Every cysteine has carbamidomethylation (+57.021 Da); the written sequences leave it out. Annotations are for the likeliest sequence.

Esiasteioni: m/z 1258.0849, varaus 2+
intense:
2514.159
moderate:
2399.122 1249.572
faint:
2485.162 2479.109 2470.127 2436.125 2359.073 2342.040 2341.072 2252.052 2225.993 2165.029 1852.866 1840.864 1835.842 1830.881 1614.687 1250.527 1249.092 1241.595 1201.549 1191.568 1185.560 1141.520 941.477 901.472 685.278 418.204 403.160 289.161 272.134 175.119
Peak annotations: 175.119 y1 +R; 289.161 y2 +N; 418.204 y3 +E; 901.472 y7; 1830.881 y15; 685.278 b6; 1141.520 b10; 1614.687 b14; 1840.864 b16 +LL; 272.134 y2-17; 1191.568 y20-18^2; 403.160 b4-18; 1249.572 p-17^2
Plausible peptides:
* DFSALESQLQDTQELLQEENR + a sodium ion in place of a proton (+21.982 Da) (site open) (about even, 40%)
Neutral mass: 2514.155 Da

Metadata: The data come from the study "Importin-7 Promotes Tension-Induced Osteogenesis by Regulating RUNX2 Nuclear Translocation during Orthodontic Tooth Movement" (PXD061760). Species sampled: Rattus norvegicus. Experimental condition: material: bone marrow mesenchymal stem cells (lysate); pull-down: anti-IPO7 antibody; extract: immunoprecipitate. Proteins were proteolysed with trypsin. These spectra were measured on Q Exactive. Fragments with a clear isotope pattern were recalculated as singly charged ions.